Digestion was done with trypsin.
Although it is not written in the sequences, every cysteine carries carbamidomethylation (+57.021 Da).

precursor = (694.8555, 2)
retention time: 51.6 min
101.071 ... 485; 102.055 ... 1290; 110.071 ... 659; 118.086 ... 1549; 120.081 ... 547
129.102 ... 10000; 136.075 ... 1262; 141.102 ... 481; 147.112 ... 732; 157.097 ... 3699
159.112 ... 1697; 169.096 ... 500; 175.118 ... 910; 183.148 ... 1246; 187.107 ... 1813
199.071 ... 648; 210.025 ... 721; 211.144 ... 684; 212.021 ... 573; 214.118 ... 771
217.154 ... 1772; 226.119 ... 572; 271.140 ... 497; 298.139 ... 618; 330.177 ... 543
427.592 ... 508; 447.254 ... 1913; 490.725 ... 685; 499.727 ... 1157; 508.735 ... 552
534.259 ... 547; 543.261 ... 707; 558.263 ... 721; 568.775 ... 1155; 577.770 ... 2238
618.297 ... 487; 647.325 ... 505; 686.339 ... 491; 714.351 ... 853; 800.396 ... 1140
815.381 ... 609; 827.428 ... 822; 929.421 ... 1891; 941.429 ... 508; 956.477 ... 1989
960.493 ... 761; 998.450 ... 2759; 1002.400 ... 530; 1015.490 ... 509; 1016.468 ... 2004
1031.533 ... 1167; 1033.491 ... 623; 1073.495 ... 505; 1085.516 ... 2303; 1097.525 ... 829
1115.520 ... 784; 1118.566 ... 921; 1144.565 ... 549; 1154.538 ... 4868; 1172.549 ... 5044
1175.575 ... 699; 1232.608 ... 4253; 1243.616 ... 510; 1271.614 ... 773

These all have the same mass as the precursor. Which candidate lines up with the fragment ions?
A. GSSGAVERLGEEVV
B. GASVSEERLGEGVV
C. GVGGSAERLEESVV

Option C, GVGGSAERLEESVV.

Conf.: confident, 99%
Assignments:
imm(E) 102.055
y1+ 118.086
a2+ 129.102
b2+ 157.097
internal SV-CO 159.112
internal SV-H2O 169.096
internal SV 187.107
b3+ 214.118
y2+ 217.154
b4+ 271.140
b11-H2O++ 534.259
b11++ 543.261
b12-H2O++ 577.770
precursor-NH3++ 686.339
b8+ 714.351
b9+ 827.428
b10+ 956.477
y8+ 960.493
y9+ 1031.533
b11+ 1085.516
y10+ 1118.566
a12+ 1144.565
b12-H2O+ 1154.538
b12+ 1172.549
y11+ 1175.575
y12+ 1232.608
a13+ 1243.616
b13+ 1271.614